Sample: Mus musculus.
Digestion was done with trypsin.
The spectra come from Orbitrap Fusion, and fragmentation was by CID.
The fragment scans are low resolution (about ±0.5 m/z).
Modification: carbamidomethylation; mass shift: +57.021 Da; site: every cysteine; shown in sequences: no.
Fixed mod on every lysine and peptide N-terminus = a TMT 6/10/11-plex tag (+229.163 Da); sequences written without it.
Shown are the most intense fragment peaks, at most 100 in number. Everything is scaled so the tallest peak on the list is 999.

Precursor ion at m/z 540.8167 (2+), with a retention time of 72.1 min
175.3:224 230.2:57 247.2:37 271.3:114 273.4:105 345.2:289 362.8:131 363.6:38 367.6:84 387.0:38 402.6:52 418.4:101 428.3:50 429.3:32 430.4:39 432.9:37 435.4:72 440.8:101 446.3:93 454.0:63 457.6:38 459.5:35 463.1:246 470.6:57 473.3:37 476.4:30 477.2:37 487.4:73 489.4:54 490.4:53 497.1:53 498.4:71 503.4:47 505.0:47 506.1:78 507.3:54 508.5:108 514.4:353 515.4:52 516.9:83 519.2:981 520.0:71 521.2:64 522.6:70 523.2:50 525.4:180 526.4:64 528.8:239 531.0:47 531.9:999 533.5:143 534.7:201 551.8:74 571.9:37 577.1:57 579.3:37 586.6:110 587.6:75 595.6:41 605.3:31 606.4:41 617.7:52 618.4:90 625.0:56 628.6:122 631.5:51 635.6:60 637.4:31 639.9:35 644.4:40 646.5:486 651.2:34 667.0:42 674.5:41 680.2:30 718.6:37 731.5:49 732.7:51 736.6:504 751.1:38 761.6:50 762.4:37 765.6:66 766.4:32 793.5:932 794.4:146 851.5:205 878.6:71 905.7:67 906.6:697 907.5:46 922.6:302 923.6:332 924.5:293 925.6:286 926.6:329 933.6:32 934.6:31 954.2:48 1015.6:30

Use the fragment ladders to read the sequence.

The precursor is at m/z 540.8167, its charge is 2+, and its neutral mass is 1079.619 Da.

Starting from water plus a proton (19.018), the y series reads from the C-terminus:
y1 175.3: +156.3 = R
y3 435.4: +260.1 = a gap consistent with E + M, or F + L/I, or L/I + M(+15.99), or P + Y
y5 635.6: +200.2 = a gap consistent with A + E, or L/I + S, or T + V
y6 736.6: +101.0 = T
The last y ion falls 344.0 short of MH+, which corresponds to D with the terminal +229.16

b series (read from the N-terminus; start 1.007, a proton):
b1 345.2: +344.2 = D with the terminal +229.16
b2 446.3: +101.1 = T
b3 533.5: +87.2 = S
b4 646.5: +113.0 = L/I
b5 793.5: +147.0 = F
b6 906.6: +113.1 = L/I
Mass difference, last b ion to MH+ minus H2O: 156.0 = R

Assigned peptide DTSLFLR, theoretical mass 1079.618 Da. The mass differences alone cannot distinguish L from I.

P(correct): 99%
Labelled peaks: 175.3 (y1+), 271.3 (y2-NH3+), 345.2 (b1+), 418.4 (a2+ or y3-NH3+), 428.3 (b2-H2O+), 435.4 (y3+), 446.3 (b2+), 531.9 (precursor-H2O++), 533.5 (b3+), 618.4 (y5-NH3+ or a4+), 628.6 (b4-H2O+), 635.6 (y5+), 646.5 (b4+), 718.6 (y6-H2O+), 736.6 (y6+), 793.5 (b5+), 794.4 (b5+ 13C), 906.6 (b6+), 907.5 (b6+ 13C)